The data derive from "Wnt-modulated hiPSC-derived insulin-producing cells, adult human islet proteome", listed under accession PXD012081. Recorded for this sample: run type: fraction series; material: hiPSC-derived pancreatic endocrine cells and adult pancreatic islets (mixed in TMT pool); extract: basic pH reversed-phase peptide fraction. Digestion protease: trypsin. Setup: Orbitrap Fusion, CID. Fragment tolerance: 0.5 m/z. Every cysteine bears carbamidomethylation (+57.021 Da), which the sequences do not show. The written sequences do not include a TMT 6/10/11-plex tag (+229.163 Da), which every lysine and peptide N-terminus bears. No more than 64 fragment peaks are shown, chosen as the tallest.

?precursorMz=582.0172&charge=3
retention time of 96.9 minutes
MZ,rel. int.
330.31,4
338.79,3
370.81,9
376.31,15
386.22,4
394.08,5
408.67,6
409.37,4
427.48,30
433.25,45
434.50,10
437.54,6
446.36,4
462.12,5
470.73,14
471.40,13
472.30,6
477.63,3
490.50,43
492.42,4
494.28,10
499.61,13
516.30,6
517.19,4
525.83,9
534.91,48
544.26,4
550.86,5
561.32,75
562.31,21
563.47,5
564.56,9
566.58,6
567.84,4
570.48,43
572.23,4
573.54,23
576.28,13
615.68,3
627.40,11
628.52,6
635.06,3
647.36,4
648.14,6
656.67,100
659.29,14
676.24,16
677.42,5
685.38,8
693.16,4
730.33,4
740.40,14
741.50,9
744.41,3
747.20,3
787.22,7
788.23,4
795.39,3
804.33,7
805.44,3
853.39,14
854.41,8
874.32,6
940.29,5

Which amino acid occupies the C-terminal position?
Residue: lysine (K).

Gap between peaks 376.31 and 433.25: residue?
Observed difference: 56.94. Matching residue: glycine (G). Residue mass: 57.02.

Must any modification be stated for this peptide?
Nope.

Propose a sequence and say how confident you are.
{"ANLVLLSGANEGK": 0.99}

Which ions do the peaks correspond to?
b5++ = 370.81, y1+ = 376.31, b6++ = 427.48, y2+ = 433.25, y7++ = 446.36, b7++ = 470.73, b8-H2O++ = 490.50, b8++ = 499.61, b9-H2O++ = 525.83, b9++ = 534.91, y3-H2O+ = 544.26, y3+ = 562.31, y3+ isotope = 563.47, precursor-H2O+++ = 576.28, b4+ = 627.40, b4+ isotope = 628.52, b11++ = 656.67, y4-NH3+ = 659.29, y4+ = 676.24, y4+ isotope = 677.42, y5-NH3+ = 730.33, b5+ = 740.40, y6+ = 804.33, y6+ isotope = 805.44, b6+ = 853.39, b6+ isotope = 854.41

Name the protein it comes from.
Nardilysin (NRDC, O43847), residues 607 to 619.